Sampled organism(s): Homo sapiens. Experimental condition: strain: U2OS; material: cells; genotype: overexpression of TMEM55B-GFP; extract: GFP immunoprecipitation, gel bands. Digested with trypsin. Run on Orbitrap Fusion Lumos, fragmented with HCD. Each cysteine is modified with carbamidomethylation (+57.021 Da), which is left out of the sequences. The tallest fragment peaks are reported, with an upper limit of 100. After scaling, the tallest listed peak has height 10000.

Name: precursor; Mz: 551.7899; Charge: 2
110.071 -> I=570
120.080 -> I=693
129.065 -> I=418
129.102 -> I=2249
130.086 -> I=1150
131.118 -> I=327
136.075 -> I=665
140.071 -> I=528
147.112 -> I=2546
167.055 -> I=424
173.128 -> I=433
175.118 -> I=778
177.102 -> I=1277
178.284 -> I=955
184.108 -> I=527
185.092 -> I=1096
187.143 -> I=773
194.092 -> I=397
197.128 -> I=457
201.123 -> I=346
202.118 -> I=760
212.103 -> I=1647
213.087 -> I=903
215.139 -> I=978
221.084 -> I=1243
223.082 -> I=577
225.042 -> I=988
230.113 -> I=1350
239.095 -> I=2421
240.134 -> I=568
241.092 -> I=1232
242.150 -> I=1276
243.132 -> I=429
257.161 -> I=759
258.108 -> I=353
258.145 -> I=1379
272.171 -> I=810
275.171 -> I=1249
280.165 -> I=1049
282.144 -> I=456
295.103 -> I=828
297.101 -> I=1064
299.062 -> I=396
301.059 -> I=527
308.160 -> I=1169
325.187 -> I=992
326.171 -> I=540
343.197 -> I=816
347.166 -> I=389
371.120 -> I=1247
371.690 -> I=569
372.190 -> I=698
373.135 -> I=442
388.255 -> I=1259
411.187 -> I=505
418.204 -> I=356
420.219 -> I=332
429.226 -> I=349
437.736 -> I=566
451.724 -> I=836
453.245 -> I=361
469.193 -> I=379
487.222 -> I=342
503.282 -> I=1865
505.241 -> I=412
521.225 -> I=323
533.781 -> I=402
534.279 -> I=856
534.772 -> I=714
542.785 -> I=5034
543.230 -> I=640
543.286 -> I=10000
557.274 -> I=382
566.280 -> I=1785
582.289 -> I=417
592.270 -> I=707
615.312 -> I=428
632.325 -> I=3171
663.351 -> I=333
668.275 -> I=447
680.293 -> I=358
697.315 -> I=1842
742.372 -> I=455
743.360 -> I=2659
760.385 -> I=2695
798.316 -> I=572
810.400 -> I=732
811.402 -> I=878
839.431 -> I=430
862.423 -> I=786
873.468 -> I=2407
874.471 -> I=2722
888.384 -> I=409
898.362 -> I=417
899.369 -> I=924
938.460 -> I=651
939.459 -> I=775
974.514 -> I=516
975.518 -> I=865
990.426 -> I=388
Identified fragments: precursor-H2O++ (542.785); y5 (632.325); y6 (760.385); y6-NH3 (743.360); y1 (147.112); y7 (873.468); y1-H2O (129.102); y4 (503.282); b6-H2O (697.315); b2-H2O (212.103); y2-NH3 (258.145); b2 (230.113); internal LQ (242.150); y3 (388.255); y2 (275.171); y1-NH3 (130.086); b3-H2O (325.187); internal TL (215.139); b2-NH3 (213.087); b3 (343.197); b8-H2O isotope (939.459); internal TL-CO (187.143); a2 (202.118); y2-H2O (257.161); b7-H2O (810.400); b8-H2O (938.460); y6-H2O++ (371.690); b3-NH3 (326.171); y8 (974.514); internal TL-H2O (197.128); y6-H2O (742.372); internal QED (373.135); b5-H2O (582.289); b4-H2O (453.245); internal QE (258.108)
ID: QTLQEDLQK - near certain, 99%
PTMs: none
Theoretical neutral mass: 1101.5666 Da
Precursor error: -1.2 ppm
Share of listed intensity explained: 45%
Source protein: RUN and FYVE domain-containing protein 2 (RUFY2, Q8WXA3)
Position in protein: 457-465
Taxon: Homo sapiens
Precursor neutral mass: 1101.565 Da
Stretches of unproven order: none